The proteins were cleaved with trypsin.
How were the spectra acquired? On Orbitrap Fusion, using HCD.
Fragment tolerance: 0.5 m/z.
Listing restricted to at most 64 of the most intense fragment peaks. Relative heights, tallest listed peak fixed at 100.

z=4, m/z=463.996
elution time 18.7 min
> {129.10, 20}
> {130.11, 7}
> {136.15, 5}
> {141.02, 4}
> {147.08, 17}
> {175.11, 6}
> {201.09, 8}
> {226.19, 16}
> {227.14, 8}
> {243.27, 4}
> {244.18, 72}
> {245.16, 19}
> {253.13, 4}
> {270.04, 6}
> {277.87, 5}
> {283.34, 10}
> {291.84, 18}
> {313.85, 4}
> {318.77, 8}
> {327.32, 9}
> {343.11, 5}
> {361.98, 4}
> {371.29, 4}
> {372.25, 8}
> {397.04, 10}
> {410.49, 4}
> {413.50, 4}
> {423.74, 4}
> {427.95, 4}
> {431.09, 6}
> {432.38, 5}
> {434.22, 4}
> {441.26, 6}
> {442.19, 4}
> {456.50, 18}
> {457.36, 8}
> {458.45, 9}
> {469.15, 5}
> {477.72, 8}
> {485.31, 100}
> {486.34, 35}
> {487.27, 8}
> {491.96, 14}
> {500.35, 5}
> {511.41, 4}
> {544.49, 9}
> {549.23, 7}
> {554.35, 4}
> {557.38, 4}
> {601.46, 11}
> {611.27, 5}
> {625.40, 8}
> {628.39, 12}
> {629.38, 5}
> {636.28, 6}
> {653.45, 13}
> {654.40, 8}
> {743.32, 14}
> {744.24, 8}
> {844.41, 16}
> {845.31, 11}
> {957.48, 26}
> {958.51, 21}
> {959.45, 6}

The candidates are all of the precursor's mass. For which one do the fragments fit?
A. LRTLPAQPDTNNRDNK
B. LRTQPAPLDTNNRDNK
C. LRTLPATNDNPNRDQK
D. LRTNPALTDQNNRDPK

D (LRTNPALTDQNNRDPK). The number of matched b and y ions is 6 for A, 5 for B, 10 for C and 17 for D.

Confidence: confident
Fragment ions: y1-H2O+ (129.10), y1+ (147.08), y2-H2O+ (226.19), b4++ (243.27), y2+ (244.18), b5++ (291.84), b6++ (327.32), b3+ (371.29), y6++ (372.25), b8++ (434.22), b4+ (485.31), b4+ iso1 (486.34), b9++ (491.96), y9++ (544.49), a5+ (554.35), a6+ (625.40), b6+ (653.45), y6+ (743.32), y6+ iso1 (744.24)